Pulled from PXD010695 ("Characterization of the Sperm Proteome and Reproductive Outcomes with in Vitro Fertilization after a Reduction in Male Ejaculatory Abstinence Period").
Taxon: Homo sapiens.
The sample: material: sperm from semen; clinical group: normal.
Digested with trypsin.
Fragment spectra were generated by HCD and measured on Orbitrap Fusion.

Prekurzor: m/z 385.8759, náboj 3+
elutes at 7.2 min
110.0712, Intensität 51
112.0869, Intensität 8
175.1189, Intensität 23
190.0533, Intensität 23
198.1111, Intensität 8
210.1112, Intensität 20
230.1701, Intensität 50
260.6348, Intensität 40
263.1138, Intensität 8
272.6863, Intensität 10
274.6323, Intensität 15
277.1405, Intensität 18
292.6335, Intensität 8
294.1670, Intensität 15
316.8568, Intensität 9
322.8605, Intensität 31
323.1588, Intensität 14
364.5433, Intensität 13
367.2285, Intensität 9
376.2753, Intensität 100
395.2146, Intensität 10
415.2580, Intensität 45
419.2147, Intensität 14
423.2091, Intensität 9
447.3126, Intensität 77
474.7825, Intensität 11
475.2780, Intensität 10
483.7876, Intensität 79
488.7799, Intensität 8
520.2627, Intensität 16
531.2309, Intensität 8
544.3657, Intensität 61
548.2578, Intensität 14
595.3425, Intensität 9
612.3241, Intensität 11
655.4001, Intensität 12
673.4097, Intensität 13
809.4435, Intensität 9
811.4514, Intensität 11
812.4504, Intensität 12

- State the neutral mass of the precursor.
  Result 1154.606 Da; calc: (m/z − 1.00728) × 3.

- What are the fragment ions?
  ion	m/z
y1	376.28
y2	447.31
y3	544.37
y3 2+	272.69
y4	673.41
y5 2+	415.26
y6 2+	483.79
y6 3+	322.86
b1	190.05
y4-H2O	655.40
y6-H2O 2+	474.78
y6-NH3 2+	475.28
b2-CH4SO	263.11
b3-CH4SO	419.21
b4-CH4SO	548.26
precursor-CH4SO 3+	364.54
int(HR)	294.17
int(HRE)	423.21
int(HREP)	520.26
imm H	110.07
imm R-NH3	112.09
whole tag	230.17

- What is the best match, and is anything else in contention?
  [+42.0106]-M[+15.9949]HREPAK[+229.1629]
P(correct): 0.99